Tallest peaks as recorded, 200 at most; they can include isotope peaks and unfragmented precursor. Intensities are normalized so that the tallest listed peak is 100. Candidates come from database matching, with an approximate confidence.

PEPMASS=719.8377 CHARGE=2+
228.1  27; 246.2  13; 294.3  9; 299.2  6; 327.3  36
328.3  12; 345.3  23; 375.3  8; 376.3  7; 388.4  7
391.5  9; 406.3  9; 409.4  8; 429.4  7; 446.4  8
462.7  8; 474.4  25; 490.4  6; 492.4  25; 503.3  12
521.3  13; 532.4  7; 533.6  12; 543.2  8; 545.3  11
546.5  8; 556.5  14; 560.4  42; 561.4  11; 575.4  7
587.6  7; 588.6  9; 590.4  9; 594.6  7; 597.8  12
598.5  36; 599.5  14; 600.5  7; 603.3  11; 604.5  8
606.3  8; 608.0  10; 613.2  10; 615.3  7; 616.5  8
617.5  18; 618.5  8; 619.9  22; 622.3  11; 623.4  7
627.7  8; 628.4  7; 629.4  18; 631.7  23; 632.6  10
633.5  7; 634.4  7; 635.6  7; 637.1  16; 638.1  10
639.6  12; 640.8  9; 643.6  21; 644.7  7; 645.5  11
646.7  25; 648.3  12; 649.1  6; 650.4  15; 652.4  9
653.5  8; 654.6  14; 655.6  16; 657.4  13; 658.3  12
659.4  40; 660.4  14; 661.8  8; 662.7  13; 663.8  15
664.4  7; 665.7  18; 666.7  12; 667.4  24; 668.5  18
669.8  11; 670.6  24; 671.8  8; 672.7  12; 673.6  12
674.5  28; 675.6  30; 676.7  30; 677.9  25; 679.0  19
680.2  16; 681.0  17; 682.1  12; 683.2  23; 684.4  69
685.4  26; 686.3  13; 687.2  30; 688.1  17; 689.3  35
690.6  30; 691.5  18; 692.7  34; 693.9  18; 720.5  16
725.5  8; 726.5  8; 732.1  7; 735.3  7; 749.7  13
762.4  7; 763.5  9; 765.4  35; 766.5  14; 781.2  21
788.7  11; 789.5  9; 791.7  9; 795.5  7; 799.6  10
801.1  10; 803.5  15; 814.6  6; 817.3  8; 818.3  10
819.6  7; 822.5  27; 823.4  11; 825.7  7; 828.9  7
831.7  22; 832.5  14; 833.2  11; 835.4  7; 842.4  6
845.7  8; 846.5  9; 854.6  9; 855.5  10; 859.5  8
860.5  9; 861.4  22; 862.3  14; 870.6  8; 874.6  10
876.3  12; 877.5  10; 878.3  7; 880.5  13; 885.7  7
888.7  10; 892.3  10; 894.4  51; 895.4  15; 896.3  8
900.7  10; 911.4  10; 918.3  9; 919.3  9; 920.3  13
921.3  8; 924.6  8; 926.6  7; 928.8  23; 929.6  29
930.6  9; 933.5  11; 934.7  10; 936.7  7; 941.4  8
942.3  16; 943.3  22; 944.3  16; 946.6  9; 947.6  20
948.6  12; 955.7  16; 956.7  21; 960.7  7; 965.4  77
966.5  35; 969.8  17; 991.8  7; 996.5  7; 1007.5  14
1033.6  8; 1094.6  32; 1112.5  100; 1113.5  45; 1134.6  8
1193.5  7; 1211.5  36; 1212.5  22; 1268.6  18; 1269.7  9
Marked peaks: 406.3 (y4) | 521.3 (y5) | 650.4 (y6) | 765.4 (y7) | 894.4 (y8) | 965.4 (y9) | 1112.5 (y10) | 1211.5 (y11) | 1268.6 (y12) | 228.1 (b2) | 327.3 (b3) | 474.4 (b4) | 545.3 (b5) | 674.5 (b6) | 1033.6 (b9) | 1134.6 (b10) | 1193.5 (y11-H2O) | 299.2 (a3) | 766.5 (y7 M+1) | 895.4 (y8 M+1) | 966.5 (y9 M+1) | 1113.5 (y10 M+1) | 1212.5 (y11 M+1) | 1269.7 (y12 M+1)
Plausible peptides:
#1 [Carbamidomethyl]-IGVFAEDEDTTGK: favoured

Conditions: The sample is from Drosophila melanogaster. Sample conditions: material: brain (adult neurons); genotype: elavGS-driven polyPR (90-100 repeats) with GSTAP tag; treatment: bait: polyPR; extract: tandem affinity purification (GSTAP). Enzyme used for proteolysis: trypsin. Instrument used: LTQ Orbitrap Velos. Fragmentation used: CID. Fragments were measured at unit resolution, so match them within 0.5 m/z.